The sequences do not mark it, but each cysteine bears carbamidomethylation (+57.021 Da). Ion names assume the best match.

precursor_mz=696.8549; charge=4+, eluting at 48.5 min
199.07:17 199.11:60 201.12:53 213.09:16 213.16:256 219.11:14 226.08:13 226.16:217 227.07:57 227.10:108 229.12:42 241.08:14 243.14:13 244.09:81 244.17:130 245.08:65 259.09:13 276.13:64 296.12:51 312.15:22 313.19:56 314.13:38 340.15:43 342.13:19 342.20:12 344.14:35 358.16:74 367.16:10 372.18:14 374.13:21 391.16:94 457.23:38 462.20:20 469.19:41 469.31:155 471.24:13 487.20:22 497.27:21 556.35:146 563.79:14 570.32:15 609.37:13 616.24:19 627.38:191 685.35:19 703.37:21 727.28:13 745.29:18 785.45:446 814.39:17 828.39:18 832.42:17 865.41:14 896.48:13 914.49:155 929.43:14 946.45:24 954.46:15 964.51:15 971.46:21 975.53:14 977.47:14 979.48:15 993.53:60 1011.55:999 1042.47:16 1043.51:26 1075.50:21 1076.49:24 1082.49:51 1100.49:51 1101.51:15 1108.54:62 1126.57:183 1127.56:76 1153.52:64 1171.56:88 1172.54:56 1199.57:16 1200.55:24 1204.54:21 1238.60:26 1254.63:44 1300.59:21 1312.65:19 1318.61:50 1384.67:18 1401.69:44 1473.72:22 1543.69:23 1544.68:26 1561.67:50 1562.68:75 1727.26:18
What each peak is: 244.17 y2 | 469.31 y4 | 556.35 y5 | 627.38 y6 | 785.45 y8 | 914.49 y9 | 1011.55 y10 | 1126.57 y11 | 563.79 y11^2 | 1254.63 y12 | 1401.69 y13 | 213.16 b2 | 342.20 b3 | 457.23 b4 | 570.32 b5 | 1199.57 b10 | 1312.65 b11 | 226.16 y2-18 | 609.37 y6-18 | 896.48 y9-18 | 993.53 y10-18 | 497.27 y10-18^2 | 1384.67 y13-17 | 199.11 internal PE-28 | 201.12 internal VE-28 | 213.09 internal DP | 219.11 internal AF | 226.08 internal EN-18 | 227.07 internal ED-18 | 227.10 internal PE | 229.12 internal VE | 241.08 internal EE-18 | 243.14 internal LE | 244.09 internal EN | 245.08 internal ED | 259.09 internal EE | 276.13 internal FQ | 296.12 internal PES-18 | 313.19 internal SPK | 314.13 internal PES | 340.15 internal EDL-18 | 342.13 internal DPE | 344.14 internal VED | 358.16 internal EDL | 391.16 internal FQD | 462.20 internal AFQD | 487.20 internal EDLE
Candidates, best first:
1. LVEDLEEENKLAFQDPESAASPKPK [99%]
Mods: none
Theoretical neutral mass: 2783.3865 Da
Mass error: +1.4 ppm
Explained intensity: 76%
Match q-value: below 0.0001
Source protein: Rho-GTPase-activating protein 8 (SMACR_06590, A0A8S9A0T3)
Residues: 152-176
Measured neutral mass: 2783.390 Da
Stretches of unproven order: L1-V2, E6-K10, S18-A19, P22-K23, P24-K25

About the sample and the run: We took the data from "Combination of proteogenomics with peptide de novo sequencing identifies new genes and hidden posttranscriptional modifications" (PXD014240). Organism of origin: Sordaria macrospora. Proteins were subjected to digestion with trypsin.